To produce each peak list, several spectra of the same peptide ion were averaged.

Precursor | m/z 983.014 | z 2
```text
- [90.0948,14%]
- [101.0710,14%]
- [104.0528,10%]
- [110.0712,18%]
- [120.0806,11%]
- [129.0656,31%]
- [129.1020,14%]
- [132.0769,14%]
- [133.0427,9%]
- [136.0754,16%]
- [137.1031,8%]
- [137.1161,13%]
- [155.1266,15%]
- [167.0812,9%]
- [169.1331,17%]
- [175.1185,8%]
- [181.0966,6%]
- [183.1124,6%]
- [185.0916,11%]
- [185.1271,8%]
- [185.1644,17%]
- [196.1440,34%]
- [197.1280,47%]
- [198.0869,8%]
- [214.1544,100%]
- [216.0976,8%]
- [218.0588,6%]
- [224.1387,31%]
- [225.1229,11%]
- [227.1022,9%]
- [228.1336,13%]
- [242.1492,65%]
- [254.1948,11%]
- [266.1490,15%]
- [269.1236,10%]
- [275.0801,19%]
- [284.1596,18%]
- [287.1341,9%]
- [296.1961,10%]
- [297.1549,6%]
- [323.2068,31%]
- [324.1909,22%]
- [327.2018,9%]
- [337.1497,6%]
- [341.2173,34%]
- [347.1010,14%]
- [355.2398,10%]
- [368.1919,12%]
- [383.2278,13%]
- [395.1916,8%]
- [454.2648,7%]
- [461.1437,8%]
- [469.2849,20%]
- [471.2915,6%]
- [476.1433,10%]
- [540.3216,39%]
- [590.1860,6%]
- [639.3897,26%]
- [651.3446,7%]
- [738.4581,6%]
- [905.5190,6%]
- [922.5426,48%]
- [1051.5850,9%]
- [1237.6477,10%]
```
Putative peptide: QIVLNC[+57.0215]GEEPSVVANTVK[+8.0142], secure, 99%
Explained intensity: 68%
Bonds covered: 12 of 17
Source protein: Chaperonin GroEL (groEL, P0A6F5)
Protein's organism: Escherichia coli
Residues whose order the peaks leave open: Q1-I2, L4-C6, G7-E8, P10-S11
Peak labels:
m/z 101.0710: a1
m/z 133.0427: immonium C(cam)
m/z 137.1161: y1-H2O
m/z 155.1266: y1
m/z 167.0812: int. PS-H2O
m/z 185.0916: int. PS
m/z 198.0869: int. NT-H2O
m/z 214.1544: a2
m/z 216.0976: int. NT
m/z 218.0588: int. C[+57.0215]G
m/z 224.1387: b2-H2O
m/z 225.1229: b2-NH3
m/z 227.1022: int. EP
m/z 228.1336: int. LN
m/z 242.1492: b2
m/z 254.1948: y2
m/z 266.1490: int. PSV-H2O
m/z 269.1236: int. ANT-H2O
m/z 275.0801: int. NC[+57.0215]
m/z 284.1596: int. PSV
m/z 287.1341: int. ANT
m/z 323.2068: b3-H2O
m/z 324.1909: b3-NH3
m/z 327.2018: int. VLN
m/z 341.2173: b3
m/z 347.1010: int. C[+57.0215]GE
m/z 355.2398: y3
m/z 383.2278: int. PSVV
m/z 454.2648: int. PSVVA
m/z 461.1437: int. NC[+57.0215]GE
m/z 469.2849: y4
m/z 476.1433: int. C[+57.0215]GEE
m/z 540.3216: y5
m/z 639.3897: y6
m/z 738.4581: y7
m/z 905.5190: y9-NH3
m/z 922.5426: y9
m/z 1051.5850: y10
m/z 1237.6477: y12

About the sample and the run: Taxon: Escherichia coli. The experiment used HCD for fragmentation.